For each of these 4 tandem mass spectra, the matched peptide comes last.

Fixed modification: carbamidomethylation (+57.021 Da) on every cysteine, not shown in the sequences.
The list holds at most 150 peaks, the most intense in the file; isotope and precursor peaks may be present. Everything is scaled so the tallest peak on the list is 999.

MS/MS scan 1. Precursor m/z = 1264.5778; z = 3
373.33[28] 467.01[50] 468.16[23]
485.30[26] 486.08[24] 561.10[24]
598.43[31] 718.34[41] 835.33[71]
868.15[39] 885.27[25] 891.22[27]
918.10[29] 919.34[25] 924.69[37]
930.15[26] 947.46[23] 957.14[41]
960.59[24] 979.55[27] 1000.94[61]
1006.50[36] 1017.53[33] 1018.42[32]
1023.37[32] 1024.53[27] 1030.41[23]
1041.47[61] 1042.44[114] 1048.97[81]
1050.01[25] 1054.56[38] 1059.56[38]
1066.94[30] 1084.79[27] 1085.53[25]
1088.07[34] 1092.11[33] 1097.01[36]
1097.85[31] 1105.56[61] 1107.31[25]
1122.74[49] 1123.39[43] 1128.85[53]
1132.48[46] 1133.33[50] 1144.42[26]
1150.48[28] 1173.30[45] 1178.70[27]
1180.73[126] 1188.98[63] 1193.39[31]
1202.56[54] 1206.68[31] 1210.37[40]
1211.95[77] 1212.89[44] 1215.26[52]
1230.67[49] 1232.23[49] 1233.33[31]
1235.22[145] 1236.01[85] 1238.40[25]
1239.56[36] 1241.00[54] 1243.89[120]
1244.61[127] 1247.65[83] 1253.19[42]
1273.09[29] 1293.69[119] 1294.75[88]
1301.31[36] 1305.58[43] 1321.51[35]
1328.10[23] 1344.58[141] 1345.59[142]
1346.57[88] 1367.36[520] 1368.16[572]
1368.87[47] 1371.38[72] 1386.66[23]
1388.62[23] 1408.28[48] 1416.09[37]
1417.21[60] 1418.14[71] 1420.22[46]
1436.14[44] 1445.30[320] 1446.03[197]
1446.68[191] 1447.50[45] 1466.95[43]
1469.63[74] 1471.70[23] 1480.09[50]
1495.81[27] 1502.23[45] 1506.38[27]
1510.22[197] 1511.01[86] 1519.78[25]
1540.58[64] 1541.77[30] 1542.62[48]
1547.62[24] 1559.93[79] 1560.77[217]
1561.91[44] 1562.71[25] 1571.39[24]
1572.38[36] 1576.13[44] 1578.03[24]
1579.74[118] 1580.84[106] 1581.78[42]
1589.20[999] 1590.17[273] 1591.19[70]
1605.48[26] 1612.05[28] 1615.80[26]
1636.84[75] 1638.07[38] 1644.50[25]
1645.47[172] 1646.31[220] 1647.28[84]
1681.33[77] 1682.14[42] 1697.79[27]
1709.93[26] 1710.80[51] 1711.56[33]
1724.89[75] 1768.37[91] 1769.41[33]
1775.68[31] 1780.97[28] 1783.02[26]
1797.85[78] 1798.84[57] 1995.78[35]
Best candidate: EQSSALGTEGVFVQDDESDEKPVPDDVSITEDPEK
Estimated probability: 99%
Mass error: +1.2 ppm
Source protein: CBM20 domain-containing protein (KP509_33G059200, A0A8T2QRB7)
Precursor neutral mass: 3790.712 Da
Peak assignments:
ion	m/z
y3	373.33
y6	718.34
y9	1017.53
b11-17	1042.44
y10	1132.48
b12	1206.68
y22-18^2+	1235.22
y22^2+	1243.89
y11	1247.65
y23^2+	1293.69
b13	1305.58
y12	1344.58
y12 13C	1345.59
y24^2+	1367.36
y26^2+	1445.30
y29^2+	1589.20
y30^2+	1645.47
y16	1797.85
y16 13C	1798.84

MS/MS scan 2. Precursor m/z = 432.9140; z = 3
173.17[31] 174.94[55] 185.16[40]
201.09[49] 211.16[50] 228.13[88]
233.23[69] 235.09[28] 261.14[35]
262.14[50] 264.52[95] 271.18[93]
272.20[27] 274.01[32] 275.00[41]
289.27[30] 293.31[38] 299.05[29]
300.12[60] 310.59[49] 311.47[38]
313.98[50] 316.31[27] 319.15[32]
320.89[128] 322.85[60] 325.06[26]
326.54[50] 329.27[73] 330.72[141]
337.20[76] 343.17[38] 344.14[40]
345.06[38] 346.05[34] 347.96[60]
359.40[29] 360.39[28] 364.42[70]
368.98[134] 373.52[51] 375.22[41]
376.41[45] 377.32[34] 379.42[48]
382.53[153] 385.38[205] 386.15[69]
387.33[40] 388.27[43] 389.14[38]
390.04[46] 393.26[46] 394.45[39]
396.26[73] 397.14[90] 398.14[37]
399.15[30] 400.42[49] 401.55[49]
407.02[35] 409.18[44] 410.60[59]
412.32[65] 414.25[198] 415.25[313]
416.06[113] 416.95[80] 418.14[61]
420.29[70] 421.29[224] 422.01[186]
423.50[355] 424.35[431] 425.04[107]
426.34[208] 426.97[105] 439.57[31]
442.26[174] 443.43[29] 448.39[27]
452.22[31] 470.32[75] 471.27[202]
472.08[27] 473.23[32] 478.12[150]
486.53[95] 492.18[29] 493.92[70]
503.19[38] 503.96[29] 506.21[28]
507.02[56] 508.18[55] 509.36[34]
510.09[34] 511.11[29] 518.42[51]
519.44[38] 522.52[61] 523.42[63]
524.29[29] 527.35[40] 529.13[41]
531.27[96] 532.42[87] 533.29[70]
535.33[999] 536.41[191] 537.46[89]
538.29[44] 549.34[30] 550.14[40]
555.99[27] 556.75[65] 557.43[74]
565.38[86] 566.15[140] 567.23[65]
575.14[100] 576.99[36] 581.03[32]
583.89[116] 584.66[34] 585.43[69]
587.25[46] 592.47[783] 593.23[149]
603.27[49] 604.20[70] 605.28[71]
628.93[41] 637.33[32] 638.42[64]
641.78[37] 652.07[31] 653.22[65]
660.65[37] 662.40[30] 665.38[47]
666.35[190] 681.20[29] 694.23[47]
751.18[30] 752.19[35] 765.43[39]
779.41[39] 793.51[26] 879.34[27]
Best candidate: INDALLEGKPAR
Estimated probability: 99%
Mass error: +0.3 ppm
Source protein: Obg-like ATPase 1 (KP509_01G119900, A0A8T2VGW4)
Precursor neutral mass: 1295.720 Da
Peak assignments:
ion	m/z
b2	228.13
b7^2+	385.38
b4-17	397.14
b4	414.25
prec-18^3+	426.97
y8^2+	442.26
y4	471.27
y4 13C	472.08
y9^2+ or b9^2+	478.12
y10^2+	535.33
y11^2+	592.47

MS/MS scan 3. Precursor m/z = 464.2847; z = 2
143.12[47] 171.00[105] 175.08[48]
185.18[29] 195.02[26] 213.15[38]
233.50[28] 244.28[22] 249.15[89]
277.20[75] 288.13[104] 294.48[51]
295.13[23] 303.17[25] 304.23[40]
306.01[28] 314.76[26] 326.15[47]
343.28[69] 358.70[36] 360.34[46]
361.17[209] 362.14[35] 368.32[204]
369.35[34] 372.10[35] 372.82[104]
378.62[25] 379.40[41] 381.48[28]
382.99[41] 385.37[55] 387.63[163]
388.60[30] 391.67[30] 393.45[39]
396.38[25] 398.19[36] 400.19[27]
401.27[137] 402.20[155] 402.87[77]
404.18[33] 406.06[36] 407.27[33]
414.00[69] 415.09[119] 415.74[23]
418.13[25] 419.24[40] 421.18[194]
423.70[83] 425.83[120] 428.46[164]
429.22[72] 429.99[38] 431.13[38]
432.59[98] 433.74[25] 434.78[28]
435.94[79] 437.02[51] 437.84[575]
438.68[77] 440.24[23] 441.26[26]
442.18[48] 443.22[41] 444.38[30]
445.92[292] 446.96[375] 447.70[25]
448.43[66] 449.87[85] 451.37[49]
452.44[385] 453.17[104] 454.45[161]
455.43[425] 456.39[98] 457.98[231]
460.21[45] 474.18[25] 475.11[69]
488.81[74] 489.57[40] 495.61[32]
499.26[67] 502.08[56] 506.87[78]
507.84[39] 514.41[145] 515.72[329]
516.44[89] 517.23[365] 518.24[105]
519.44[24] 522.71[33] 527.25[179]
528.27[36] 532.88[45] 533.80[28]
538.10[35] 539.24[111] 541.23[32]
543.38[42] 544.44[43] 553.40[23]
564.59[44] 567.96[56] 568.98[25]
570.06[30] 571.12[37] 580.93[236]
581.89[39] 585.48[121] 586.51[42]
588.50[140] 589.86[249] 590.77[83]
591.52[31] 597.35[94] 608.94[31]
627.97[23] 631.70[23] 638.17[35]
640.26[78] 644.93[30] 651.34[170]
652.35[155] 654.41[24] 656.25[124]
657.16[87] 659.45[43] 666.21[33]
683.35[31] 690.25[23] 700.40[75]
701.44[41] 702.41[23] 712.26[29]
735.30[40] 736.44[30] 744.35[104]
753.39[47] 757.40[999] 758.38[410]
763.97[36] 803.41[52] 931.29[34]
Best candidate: AVGDAILLR
Estimated probability: 99%
Mass error: -0.1 ppm
Source protein: Uncharacterized protein (KP509_30G063000, A0A8T2R315)
Precursor neutral mass: 926.555 Da
Peak assignments:
ion	m/z
a2	143.12
b2	171.00
y1	175.08
y2	288.13
y3	401.27
prec-18^2+	455.43
y4	514.41
b6	527.25
b6 13C	528.27
y5	585.48
y5 13C	586.51
b7	640.26
y6	700.40
y6 13C	701.44
b8	753.39
y7	757.40
y7 13C	758.38

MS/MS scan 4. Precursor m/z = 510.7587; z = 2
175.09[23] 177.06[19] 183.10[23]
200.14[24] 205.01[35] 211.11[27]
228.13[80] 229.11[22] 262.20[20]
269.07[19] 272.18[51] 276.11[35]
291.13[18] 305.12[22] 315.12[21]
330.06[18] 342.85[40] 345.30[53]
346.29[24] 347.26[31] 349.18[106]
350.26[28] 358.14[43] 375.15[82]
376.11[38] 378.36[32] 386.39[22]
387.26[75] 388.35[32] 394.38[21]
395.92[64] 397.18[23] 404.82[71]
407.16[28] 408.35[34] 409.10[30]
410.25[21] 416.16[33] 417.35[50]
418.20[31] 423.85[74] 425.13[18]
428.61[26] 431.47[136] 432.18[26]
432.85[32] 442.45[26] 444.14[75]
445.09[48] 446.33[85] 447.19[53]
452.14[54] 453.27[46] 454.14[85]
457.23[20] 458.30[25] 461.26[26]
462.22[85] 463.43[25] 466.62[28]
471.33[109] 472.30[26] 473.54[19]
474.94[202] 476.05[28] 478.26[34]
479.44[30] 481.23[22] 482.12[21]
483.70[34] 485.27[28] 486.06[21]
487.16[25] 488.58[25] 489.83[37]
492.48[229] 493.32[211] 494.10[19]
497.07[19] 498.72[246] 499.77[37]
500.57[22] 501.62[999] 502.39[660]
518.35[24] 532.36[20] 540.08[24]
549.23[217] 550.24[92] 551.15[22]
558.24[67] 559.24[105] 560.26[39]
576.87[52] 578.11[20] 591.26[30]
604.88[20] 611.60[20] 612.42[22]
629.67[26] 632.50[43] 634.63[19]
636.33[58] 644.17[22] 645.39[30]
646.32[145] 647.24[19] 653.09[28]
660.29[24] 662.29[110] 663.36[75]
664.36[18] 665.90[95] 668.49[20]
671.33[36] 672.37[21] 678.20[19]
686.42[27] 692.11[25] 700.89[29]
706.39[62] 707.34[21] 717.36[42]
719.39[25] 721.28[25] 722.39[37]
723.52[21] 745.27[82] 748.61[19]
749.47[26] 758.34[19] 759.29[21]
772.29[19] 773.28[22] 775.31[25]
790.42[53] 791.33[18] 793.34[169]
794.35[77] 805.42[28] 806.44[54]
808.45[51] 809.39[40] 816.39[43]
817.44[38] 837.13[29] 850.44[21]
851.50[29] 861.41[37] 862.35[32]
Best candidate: LNSFDTAPR
Estimated probability: 98%
Mass error: -0.7 ppm
Source protein: Oxysterol-binding protein (KP509_17G013500, A0A8T2STT2)
Precursor neutral mass: 1019.503 Da
Peak assignments:
ion	m/z
y1	175.09
a2	200.14
b2-17	211.11
b2	228.13
y2	272.18
b3	315.12
y8^2+	454.14
b4	462.22
prec-18^2+	501.62
a5	549.23
y5 or b5-18	559.24
y7	793.34
y7 13C	794.35

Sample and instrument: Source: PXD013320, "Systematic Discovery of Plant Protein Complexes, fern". Sample origin: Ceratopteris richardii. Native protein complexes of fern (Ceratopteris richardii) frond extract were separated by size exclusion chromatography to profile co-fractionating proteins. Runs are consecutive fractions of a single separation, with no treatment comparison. The sample: run type: fraction series; material: frond extract; extract: native extract, size exclusion chromatography. Digestion protease: trypsin. Spectra were acquired on Orbitrap Fusion. Fragment masses are of low resolution, good to about 0.5 m/z.